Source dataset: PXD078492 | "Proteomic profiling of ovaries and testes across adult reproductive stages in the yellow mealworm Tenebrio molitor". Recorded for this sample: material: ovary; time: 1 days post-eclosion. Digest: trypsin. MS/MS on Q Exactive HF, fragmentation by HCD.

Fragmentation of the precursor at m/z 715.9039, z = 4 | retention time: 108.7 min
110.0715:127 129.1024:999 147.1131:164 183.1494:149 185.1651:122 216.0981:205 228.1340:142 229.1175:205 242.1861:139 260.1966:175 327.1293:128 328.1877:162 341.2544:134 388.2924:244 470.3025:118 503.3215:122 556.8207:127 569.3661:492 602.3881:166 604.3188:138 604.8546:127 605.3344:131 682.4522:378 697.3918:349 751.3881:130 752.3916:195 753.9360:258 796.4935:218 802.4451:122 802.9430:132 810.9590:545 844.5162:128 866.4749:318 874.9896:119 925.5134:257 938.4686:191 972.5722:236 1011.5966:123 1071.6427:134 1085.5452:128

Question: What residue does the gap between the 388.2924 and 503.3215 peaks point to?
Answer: Difference 115.0291, in line with aspartate (D) (residue mass 115.0269).

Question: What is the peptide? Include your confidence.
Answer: KIVEVLNTNTQNLANHVQEIVDKLK (prob. 99%)

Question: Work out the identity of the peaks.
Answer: 110.0715 imm. H, 129.1024 y1-H2O+, 147.1131 y1+, 216.0981 internal NT, 228.1340 internal LN, 229.1175 internal VE, 242.1861 b2+, 260.1966 y2+, 328.1877 internal VEV, 341.2544 b3+, 388.2924 y3+, 470.3025 b4+, 503.3215 y4+, 556.8207 b10++, 569.3661 b5+, 602.3881 y5+, 604.8546 y10++, 682.4522 b6+, 697.3918 y12++, 753.9360 y13++, 796.4935 b7+, 802.4451 y14-NH3++, 802.9430 y14-NH3++ iso1, 810.9590 y14++, 844.5162 y7+, 866.4749 y15-NH3++, 874.9896 y15++, 925.5134 y16++, 972.5722 y8+, 1071.6427 y9+

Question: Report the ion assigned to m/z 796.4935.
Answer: m/z: 796.4935 | Ion: b7+ | Description: the first 7 residues (KIVEVLN), charge 1+

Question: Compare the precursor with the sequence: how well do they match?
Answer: Calculated m/z 715.9027 implies an error of +1.6 ppm.

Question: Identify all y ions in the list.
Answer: y1, y2, y3, y4, y5, y7, y8, y9, y10, y12, y13, y14, y15 and y16.